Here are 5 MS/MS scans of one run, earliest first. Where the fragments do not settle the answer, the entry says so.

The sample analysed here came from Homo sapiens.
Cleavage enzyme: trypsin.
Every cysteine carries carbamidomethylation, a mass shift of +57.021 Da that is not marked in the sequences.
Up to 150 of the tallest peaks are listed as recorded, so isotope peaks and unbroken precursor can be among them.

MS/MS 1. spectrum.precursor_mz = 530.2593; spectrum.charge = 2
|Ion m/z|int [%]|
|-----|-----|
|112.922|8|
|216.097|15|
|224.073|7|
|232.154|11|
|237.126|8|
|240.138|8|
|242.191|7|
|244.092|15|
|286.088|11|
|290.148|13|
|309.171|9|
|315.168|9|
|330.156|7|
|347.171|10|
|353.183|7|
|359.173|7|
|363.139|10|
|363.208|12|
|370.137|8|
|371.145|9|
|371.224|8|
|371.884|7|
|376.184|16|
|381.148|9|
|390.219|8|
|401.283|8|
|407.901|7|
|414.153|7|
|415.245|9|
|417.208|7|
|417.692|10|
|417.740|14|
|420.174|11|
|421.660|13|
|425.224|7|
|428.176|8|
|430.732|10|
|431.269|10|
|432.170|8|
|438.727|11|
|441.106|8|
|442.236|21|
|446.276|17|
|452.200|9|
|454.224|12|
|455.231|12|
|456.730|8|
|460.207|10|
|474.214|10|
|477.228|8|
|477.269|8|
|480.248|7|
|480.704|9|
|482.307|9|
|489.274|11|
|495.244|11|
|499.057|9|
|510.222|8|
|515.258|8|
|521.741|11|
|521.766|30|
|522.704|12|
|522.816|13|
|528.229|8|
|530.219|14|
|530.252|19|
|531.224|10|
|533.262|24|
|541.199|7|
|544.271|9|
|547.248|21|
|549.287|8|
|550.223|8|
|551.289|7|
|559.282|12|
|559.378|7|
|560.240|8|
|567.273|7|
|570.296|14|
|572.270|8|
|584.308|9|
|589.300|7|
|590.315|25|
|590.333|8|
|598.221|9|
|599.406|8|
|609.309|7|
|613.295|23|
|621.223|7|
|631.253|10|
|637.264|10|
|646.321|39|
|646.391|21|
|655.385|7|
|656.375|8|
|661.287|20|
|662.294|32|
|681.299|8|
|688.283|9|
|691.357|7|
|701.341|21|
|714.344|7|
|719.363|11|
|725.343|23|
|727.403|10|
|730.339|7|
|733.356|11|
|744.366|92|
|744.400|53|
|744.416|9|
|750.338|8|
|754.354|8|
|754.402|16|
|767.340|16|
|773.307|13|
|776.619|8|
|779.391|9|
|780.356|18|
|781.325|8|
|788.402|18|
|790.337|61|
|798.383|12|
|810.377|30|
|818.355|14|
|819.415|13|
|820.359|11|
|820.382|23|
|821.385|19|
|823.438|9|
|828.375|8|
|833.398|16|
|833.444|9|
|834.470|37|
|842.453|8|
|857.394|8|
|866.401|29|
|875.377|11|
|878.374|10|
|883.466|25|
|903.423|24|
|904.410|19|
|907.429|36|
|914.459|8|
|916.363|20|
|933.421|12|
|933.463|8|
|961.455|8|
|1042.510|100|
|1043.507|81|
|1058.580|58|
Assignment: not identified
Precursor neutral mass: 1058.504 Da

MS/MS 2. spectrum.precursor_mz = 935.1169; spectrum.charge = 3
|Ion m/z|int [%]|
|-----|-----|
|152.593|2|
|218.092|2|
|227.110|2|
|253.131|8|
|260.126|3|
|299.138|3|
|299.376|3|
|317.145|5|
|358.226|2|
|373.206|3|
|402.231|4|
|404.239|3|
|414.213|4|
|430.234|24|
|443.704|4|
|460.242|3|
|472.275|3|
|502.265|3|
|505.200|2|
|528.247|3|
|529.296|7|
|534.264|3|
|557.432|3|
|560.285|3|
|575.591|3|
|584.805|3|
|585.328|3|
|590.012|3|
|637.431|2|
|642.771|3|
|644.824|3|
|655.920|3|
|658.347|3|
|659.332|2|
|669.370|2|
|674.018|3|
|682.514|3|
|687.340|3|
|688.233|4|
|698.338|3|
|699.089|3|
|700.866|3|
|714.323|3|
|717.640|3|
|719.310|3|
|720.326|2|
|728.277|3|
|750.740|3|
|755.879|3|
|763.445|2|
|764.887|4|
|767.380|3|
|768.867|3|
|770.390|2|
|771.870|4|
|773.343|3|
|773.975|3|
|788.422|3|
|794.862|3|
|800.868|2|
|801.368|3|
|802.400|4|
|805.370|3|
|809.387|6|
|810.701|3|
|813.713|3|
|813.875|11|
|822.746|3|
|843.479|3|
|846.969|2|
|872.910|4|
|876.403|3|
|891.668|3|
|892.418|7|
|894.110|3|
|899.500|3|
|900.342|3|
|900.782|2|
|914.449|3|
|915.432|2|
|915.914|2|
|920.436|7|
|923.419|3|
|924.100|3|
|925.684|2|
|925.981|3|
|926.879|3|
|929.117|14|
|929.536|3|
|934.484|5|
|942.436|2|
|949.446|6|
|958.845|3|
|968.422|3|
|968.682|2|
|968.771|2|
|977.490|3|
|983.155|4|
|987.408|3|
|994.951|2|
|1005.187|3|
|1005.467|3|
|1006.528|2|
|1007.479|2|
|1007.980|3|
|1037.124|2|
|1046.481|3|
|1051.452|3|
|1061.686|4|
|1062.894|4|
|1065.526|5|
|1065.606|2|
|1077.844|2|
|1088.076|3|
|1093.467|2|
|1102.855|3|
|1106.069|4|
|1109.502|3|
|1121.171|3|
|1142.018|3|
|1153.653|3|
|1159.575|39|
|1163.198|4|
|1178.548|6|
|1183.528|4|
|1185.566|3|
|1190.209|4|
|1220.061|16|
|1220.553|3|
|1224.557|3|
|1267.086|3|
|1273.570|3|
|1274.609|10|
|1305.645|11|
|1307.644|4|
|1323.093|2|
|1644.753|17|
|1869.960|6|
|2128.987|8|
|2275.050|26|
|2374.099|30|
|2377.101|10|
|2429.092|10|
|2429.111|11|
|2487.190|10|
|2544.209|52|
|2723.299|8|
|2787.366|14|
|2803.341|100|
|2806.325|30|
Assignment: unknown
Precursor neutral mass: 2802.329 Da

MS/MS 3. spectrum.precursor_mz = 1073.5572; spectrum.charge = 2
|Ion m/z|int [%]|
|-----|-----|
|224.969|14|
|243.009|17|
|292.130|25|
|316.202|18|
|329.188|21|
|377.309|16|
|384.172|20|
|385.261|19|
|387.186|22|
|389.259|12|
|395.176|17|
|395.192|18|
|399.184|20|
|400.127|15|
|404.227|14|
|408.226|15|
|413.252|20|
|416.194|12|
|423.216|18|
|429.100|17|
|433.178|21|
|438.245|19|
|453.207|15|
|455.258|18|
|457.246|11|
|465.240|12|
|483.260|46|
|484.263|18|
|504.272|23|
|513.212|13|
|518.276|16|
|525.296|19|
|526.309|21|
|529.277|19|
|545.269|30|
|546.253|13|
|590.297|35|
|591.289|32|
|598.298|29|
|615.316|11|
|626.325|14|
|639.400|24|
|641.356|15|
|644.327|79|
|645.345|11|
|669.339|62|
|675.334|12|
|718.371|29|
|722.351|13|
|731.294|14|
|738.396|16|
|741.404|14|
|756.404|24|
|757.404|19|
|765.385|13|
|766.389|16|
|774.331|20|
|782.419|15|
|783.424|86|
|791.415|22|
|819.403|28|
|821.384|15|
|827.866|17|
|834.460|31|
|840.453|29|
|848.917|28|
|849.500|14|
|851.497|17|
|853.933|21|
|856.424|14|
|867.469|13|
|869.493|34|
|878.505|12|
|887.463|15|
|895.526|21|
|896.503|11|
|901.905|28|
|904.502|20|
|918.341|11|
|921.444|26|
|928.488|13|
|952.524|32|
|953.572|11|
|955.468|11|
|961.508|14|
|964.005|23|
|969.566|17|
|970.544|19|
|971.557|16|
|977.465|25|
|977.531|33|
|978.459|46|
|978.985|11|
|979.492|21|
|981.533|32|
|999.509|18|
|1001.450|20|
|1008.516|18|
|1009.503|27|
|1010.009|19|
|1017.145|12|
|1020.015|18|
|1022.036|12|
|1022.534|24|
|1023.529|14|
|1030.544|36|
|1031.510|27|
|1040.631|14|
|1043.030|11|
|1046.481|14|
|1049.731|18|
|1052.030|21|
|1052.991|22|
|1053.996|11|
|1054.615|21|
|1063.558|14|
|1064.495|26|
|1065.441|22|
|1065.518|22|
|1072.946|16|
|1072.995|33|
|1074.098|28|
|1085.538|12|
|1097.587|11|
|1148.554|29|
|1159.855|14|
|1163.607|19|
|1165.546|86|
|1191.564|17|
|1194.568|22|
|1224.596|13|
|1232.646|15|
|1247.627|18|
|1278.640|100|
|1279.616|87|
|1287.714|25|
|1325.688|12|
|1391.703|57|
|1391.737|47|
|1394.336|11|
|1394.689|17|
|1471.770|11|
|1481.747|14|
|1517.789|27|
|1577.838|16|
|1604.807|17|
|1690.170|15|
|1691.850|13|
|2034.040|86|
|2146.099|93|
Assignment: unidentified
Precursor neutral mass: 2145.100 Da

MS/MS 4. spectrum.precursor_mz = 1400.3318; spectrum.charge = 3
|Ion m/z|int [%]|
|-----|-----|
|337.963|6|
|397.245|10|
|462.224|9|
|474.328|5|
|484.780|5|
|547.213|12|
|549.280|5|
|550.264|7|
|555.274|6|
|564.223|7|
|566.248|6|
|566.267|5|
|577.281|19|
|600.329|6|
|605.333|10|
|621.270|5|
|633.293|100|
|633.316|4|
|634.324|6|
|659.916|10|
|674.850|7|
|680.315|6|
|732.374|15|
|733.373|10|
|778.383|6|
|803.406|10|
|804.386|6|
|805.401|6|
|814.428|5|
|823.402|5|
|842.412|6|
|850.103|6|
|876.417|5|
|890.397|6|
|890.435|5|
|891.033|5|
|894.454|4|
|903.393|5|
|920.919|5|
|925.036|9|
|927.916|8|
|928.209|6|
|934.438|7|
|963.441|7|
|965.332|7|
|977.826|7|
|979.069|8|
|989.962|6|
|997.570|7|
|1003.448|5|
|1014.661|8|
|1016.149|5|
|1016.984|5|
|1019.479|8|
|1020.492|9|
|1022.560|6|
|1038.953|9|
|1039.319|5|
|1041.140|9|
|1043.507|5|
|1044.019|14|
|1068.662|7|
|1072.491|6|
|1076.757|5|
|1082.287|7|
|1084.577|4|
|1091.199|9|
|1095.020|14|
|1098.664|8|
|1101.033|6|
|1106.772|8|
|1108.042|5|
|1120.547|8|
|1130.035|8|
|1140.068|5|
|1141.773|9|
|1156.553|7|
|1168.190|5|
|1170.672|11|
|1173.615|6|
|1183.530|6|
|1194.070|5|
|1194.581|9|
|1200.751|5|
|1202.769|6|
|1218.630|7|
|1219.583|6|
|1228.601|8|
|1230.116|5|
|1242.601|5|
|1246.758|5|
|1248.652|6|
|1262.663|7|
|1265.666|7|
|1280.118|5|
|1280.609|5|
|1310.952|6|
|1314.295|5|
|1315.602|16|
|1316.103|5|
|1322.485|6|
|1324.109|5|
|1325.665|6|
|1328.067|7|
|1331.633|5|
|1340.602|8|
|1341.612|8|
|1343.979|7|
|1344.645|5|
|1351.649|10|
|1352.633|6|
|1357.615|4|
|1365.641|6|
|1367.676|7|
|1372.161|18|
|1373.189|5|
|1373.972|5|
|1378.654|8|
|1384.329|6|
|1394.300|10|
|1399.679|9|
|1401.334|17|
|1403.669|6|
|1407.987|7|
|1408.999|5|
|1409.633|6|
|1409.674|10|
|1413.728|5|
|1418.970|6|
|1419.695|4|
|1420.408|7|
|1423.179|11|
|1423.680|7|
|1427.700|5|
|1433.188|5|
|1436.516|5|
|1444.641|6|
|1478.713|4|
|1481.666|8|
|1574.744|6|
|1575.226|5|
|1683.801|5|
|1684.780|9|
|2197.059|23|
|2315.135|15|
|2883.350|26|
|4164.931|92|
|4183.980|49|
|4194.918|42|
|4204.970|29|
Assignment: not identified
Precursor neutral mass: 4197.974 Da

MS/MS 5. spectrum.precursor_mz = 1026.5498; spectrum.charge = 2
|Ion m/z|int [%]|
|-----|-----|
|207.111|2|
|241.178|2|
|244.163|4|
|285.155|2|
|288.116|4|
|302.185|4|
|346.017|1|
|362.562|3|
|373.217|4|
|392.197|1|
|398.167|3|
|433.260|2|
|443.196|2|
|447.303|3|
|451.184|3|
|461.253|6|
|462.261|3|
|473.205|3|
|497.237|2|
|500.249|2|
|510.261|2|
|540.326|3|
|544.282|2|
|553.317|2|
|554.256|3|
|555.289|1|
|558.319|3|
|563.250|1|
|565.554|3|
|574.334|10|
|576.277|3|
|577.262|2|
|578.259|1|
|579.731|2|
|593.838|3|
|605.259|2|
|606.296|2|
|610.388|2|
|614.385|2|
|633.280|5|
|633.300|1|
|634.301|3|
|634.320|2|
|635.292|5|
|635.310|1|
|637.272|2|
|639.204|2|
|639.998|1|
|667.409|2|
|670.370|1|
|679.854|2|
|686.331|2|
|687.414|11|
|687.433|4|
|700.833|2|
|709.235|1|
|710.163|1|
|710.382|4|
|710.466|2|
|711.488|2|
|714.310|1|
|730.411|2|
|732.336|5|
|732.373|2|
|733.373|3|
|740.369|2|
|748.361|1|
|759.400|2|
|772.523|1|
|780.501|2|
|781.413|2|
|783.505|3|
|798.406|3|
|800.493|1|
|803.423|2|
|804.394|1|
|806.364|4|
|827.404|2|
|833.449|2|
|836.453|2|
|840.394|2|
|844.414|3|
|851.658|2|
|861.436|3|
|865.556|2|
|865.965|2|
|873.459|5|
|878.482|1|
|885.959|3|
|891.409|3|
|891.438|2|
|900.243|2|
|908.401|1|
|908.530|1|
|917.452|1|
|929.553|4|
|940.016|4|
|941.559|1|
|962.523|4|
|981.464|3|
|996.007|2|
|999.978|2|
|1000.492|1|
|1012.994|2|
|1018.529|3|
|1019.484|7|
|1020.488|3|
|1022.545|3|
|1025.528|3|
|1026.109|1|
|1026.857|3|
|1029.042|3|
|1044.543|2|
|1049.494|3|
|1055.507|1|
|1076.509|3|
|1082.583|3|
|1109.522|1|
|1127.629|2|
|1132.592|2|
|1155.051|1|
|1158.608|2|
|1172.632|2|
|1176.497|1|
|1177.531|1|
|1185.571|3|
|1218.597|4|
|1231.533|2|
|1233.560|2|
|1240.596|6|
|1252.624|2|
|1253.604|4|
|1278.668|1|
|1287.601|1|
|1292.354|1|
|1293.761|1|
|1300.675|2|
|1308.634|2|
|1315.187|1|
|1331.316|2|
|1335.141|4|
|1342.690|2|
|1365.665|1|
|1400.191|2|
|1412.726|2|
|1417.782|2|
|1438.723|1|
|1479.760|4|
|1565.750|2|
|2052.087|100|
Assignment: [Gln->pyro-Glu]-QVIHLILECYADLSLPGK
Probability: 90%
Calculated monoisotopic mass: 2051.0761 Da
Precursor error: +4.3 ppm
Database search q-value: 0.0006
Precursor neutral mass: 2051.085 Da
Fragment assignments: y6+ (614.385), y12+ (1365.665), b4+ (461.253), b5+ +L (574.334), b6+ +I (687.414), b7+ +L (800.493), b8+ +E (929.553), b10+ +CY (1252.624), b12+ +AD (1438.723), y17-NH3++ (962.523), p+ (2052.087)